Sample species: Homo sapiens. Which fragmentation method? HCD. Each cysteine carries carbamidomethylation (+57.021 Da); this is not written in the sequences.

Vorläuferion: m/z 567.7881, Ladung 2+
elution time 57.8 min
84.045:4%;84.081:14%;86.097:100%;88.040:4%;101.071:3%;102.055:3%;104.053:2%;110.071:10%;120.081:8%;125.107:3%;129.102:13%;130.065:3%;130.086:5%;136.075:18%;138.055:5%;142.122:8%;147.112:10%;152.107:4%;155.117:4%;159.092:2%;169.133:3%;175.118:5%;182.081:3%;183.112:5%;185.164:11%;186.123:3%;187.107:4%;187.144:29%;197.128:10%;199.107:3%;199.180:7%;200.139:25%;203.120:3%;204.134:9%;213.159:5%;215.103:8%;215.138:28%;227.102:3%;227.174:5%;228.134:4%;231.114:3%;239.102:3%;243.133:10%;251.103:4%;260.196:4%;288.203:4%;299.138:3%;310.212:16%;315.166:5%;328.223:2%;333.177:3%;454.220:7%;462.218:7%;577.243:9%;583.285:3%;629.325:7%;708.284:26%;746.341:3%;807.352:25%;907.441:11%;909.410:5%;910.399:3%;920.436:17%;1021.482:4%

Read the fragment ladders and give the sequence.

The precursor has m/z 567.7881 and charge 2+, which gives a neutral mass of 1133.562 Da.

y ladder, read from the C-terminal end, beginning with water plus a proton (19.018):
y1 147.112: +128.094 = K
y2 204.134: +57.022 = G
y3 333.177: +129.043 = E
y4 462.218: +129.041 = E
y5 577.243: +115.025 = D
y6 708.284: +131.041 = M
y7 807.352: +99.068 = V
y8 920.436: +113.084 = L/I
y9 1021.482: +101.046 = T
Remaining mass between the last y ion and MH+: 113.09 = L/I

From the N-terminus, the b series, with one proton (1.007) as its origin:
b2 215.138: +214.131 = tentatively L/I + T, order unknown
b3 328.223: +113.085 = L/I

With a calculated mass of 1133.564 Da, LTIVMDEEGK is the matched peptide. Note that the steps do not separate L from I.

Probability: 99%
Ions assigned:
147.112  y(1) +K
204.134  y(2) +G
333.177  y(3) +E
462.218  y(4) +E
577.243  y(5) +D
708.284  y(6) +M
807.352  y(7) +V
920.436  y(8) +I
1021.482  y(9) +T
215.138  b(2) +LT
328.223  b(3) +I
129.102  y(1)-H2O
130.086  y(1)-NH3
186.123  y(2)-H2O
187.107  y(2)-NH3
315.166  y(3)-H2O
197.128  b(2)-H2O
310.212  b(3)-H2O
187.144  a(2)
185.164  IV-CO internal
203.120  VM-CO internal
213.159  IV internal
231.114  VM internal
84.045  E-H2O immonium
84.081  K-NH3 immonium
86.097  L/I immonium
88.040  D immonium
102.055  E immonium
104.053  M immonium